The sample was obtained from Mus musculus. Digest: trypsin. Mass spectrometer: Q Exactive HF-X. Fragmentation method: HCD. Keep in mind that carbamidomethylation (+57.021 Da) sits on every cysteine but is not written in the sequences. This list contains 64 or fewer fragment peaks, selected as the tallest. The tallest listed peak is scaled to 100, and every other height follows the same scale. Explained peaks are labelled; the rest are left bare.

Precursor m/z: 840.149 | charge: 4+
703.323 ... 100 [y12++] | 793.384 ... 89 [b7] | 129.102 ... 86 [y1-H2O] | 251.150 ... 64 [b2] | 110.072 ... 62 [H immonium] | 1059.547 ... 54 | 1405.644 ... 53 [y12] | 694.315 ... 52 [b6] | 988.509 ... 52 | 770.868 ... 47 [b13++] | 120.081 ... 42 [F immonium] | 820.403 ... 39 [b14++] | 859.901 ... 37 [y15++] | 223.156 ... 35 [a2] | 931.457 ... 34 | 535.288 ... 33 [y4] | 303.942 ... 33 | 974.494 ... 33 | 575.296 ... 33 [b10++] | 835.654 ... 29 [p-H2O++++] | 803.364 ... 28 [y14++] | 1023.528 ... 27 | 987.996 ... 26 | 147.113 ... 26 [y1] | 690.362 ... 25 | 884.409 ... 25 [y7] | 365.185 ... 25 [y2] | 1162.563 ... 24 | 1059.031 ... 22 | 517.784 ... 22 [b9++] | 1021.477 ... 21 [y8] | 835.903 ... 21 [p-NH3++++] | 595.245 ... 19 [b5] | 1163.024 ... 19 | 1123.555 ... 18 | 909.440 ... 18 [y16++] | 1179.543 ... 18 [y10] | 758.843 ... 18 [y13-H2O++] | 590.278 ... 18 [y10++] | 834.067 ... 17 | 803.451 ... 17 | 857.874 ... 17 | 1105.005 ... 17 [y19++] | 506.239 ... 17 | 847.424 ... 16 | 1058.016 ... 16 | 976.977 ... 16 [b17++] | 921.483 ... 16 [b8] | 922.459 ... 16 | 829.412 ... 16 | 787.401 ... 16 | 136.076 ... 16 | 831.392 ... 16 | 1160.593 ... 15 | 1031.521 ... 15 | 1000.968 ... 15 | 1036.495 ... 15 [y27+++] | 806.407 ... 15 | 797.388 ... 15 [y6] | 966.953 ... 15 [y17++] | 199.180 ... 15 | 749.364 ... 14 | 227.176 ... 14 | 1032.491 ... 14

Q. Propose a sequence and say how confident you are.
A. HLNDDVVKIDFEDVIAEPEGTHSFDGIW(diox)K
Conf.: 0.90
Other possibilities: none

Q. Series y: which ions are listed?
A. y1, y2, y4, y6, y7, y8, y10, y12, y14, y15, y16, y17, y19 and y27.

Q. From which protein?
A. Caveolin-1 (Cav1, P49817), residues 58 to 86.

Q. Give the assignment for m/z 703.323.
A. Peak m/z 703.323 -> y12++: the last 12 residues (PEGTHSFDGIWK), charge 2+.

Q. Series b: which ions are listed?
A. b2, b5, b6, b7, b8, b9, b10, b13, b14 and b17.